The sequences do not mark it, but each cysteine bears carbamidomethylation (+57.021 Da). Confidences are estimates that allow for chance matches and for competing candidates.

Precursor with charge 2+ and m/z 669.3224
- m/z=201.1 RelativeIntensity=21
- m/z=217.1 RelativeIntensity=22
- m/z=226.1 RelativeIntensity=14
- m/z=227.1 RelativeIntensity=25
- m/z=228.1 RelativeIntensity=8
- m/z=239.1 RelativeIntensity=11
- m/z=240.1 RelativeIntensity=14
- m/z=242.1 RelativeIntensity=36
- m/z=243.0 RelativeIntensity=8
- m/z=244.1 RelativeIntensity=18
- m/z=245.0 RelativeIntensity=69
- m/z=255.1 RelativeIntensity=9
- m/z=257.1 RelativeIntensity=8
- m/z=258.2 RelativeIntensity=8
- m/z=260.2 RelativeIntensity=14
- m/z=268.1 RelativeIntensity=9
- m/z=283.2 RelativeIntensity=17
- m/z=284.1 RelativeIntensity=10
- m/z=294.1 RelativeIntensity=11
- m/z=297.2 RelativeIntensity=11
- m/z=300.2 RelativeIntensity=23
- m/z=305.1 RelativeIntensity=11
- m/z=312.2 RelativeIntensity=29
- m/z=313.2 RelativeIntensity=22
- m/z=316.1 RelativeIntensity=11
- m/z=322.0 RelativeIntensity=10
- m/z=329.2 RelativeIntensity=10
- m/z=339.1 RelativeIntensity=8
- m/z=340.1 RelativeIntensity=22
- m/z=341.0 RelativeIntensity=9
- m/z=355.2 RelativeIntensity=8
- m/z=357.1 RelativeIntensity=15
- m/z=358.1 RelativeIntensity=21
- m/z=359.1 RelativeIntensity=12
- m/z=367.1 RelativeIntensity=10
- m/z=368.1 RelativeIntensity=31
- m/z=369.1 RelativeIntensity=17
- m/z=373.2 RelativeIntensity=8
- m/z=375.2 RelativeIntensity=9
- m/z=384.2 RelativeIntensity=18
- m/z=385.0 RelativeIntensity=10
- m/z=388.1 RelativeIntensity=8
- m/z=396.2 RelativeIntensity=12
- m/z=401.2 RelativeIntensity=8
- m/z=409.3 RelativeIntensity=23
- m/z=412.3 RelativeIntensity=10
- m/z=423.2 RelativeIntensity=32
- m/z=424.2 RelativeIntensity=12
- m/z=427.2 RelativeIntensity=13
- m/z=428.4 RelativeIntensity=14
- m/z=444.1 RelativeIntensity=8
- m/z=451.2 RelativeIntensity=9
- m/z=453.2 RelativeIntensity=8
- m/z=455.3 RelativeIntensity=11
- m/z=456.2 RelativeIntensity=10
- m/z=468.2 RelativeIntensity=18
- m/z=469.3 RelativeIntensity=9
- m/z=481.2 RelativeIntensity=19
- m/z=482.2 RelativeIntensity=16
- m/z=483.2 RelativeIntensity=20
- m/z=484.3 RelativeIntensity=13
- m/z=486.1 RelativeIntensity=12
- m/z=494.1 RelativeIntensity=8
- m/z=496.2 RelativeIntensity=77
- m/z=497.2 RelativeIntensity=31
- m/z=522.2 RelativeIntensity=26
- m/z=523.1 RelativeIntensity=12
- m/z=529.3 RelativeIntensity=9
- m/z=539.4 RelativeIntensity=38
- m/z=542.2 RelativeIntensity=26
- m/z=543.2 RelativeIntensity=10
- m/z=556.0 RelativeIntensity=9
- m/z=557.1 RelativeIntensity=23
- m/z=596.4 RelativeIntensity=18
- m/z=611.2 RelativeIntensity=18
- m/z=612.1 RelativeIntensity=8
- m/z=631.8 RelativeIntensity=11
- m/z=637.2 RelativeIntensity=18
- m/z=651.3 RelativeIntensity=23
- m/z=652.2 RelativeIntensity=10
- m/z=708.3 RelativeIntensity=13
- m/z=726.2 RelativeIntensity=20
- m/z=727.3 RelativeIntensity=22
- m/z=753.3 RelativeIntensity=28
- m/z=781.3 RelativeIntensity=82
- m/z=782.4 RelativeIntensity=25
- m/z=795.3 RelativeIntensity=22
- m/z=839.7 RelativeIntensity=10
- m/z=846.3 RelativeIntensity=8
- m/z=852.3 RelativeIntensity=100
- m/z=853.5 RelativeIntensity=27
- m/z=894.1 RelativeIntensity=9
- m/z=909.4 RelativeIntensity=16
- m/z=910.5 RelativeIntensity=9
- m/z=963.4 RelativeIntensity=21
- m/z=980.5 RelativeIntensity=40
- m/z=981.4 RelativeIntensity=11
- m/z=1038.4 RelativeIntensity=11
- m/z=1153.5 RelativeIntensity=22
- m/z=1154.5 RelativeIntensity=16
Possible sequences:
1. EDIQAIGDSSFR (prob. 0.99)
Formula: C56H88N16O22
Calculated monoisotopic mass: 1336.6259 Da
Precursor error: +3.2 ppm
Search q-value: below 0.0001
Source protein: Uncharacterized membrane protein YvbJ (yvbJ, O32247)
Precursor neutral mass: 1336.630 Da
Residues whose order the peaks leave open: E1-D2, I6-G7, F11-R12
What each peak is: 217.1 a2; 245.0 b2; 305.1 y2-NH3; 322.0 y2; 340.1 b3-H2O; 358.1 b3; 468.2 b4-H2O; 486.1 b4; 496.2 y4; 497.2 y4 isotope; 557.1 b5; 611.2 y5; 612.1 y5 isotope; 727.3 b7; 781.3 y7; 782.4 y7 isotope; 852.3 y8; 853.5 y8 isotope; 980.5 y9; 981.4 y9 isotope

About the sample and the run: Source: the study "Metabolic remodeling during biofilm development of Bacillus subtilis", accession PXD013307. The sample is from Bacillus subtilis subsp. subtilis NCIB 3610 = ATCC 6051 = DSM 10. Recorded for this sample: strain: NCIB 3610; material: pellicle biofilm cells; time: 28 h. The proteins were cleaved with trypsin. Fragmented by HCD. Fragment m/z values are accurate only to about 0.5.